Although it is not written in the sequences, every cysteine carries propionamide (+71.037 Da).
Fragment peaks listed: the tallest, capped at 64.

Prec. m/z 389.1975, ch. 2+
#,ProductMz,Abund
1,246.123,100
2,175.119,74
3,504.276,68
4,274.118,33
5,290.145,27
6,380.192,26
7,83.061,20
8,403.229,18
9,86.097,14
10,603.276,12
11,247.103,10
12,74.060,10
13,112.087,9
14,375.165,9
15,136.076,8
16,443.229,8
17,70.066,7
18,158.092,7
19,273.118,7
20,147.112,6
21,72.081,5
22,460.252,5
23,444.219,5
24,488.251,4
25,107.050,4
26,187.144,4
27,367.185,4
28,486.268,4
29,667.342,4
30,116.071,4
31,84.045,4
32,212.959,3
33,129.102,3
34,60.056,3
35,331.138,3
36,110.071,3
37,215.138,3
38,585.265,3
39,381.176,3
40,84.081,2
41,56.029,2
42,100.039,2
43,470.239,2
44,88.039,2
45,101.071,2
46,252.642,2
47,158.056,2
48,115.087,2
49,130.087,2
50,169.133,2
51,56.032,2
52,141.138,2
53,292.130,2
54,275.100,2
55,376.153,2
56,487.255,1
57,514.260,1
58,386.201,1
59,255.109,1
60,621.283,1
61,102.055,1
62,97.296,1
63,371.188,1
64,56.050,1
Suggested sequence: AMATLDR
P(correct): 70%
What each peak is: {"74.060": "immonium T", "86.097": "immonium L/I", "88.039": "immonium D", "112.087": "immonium R-NH3", "158.092": "y1-NH3", "175.119": "y1", "187.144": "internal TL-CO", "215.138": "internal TL", "246.123": "a3", "252.642": "y4(2+)", "273.118": "y2-NH3", "274.118": "b3", "290.145": "y2", "375.165": "b4", "380.192": "parent-H2O(2+)", "386.201": "y3-NH3", "403.229": "y3", "470.239": "b5-H2O", "486.268": "y4-H2O", "487.255": "y4-NH3", "488.251": "b5", "504.276": "y4", "585.265": "b6-H2O", "603.276": "b6"}

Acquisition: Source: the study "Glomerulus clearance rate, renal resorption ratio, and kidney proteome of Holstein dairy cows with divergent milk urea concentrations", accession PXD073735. The sample was prepared from Bos taurus. The sample: strain: German Holstein; material: kidney cortex and medulla; medium: total mixed ration, 15% crude protein. Protein cleavage by trypsin. MS used: Q Exactive HF.